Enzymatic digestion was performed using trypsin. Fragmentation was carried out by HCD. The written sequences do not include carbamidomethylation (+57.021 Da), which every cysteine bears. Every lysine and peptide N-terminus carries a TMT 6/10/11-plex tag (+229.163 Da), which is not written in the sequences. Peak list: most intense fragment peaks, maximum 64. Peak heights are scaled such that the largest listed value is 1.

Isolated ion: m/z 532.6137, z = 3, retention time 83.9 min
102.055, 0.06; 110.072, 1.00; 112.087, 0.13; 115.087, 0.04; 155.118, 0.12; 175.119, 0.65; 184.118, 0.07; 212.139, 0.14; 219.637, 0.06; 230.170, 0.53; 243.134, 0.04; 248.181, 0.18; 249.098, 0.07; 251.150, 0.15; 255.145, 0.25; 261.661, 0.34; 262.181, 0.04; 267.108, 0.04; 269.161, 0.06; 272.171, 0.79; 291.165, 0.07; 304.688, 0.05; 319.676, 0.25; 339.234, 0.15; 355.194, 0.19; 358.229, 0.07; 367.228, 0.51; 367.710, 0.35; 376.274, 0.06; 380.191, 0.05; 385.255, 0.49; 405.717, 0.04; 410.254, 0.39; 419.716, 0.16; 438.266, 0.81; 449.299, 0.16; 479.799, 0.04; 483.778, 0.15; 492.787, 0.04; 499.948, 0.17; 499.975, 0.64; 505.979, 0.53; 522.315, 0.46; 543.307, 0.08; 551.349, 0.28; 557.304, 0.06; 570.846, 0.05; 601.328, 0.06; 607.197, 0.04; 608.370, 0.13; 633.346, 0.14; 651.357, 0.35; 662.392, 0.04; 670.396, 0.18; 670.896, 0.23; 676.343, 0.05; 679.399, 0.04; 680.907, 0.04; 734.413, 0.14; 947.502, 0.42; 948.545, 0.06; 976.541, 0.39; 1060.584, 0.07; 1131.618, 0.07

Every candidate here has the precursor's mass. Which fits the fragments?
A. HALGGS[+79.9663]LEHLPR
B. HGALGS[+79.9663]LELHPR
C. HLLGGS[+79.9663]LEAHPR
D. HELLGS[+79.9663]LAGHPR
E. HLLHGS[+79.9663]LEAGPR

Answer: A

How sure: 99%
Annotation: Imm-E = 102.055, Imm-H = 110.072, Imm-R-NH3 = 112.087, y1 = 175.119, b1^2+ = 184.118, b2^2+ = 219.637, cleaved tag = 230.170, int LE = 243.134, int EH-H2O = 249.098, int HL = 251.150, y2-NH3 = 255.145, y4^2+ = 261.661, int EH = 267.108, y2 = 272.171, b4^2+ = 304.688, a1 = 339.234, b1 = 367.228, b6-H3PO4^2+ = 367.710, int LEH = 380.191, y3 = 385.255, b2 = 438.266, y4 = 522.315, b3 = 551.349, b9-H3PO4^2+ = 557.304, b4 = 608.370, y5-H2O = 633.346, y5 = 651.357, b6-H3PO4 = 734.413, y9-H3PO4 = 947.502, b8-H3PO4 = 976.541, y10-H3PO4 = 1060.584, y11-H3PO4 = 1131.618